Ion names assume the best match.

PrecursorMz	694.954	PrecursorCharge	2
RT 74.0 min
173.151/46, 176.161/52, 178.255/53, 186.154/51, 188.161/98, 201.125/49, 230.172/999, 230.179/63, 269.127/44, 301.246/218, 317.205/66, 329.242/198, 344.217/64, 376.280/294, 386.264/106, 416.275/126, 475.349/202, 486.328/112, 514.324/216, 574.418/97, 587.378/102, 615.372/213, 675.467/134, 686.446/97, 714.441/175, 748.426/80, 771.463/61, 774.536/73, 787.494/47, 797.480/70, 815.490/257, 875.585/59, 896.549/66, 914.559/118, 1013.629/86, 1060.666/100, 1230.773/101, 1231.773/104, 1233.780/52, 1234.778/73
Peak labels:
  376.280 y1
  475.349 y2
  574.418 y3
  675.467 y4
  774.536 y5
  875.585 y6
  1060.666 y8
  329.242 b1
  386.264 b2
  514.324 b3
  615.372 b4
  714.441 b5
  815.490 b6
  914.559 b7
  1013.629 b8
  797.480 b6-H2O
  896.549 b7-H2O
  301.246 a1
  486.328 a3
  587.378 a4
  787.494 a6
  686.446 precursor-NH3^2
  201.125 TV internal
  230.172 intact tag
Rank 1: (tmt)-VGQTVTVVK(tmt)
Match confidence: very strong, 99%
Modified residues: a TMT 6/10/11-plex tag on the N-terminus and a TMT 6/10/11-plex tag on K9
Formula: C57[13C]8H115N13[15N]2O17
Calculated mass: 1387.8804 Da
Explained intensity: 78%
Bonds covered: 8 of 8
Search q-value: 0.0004
Protein: FeoA family protein (Dhaf_3460, B8FQ17)
Position in protein: 9-17

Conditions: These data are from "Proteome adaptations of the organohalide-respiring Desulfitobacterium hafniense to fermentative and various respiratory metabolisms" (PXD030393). Source species: Desulfitobacterium hafniense DCB-2. The sample: strain: DCB-2; material: cells; extract: OFF-Gel peptide fraction; fraction: 12. The peptides result from digestion with trypsin. Instrument: Orbitrap Fusion Lumos (fragmentation by HCD).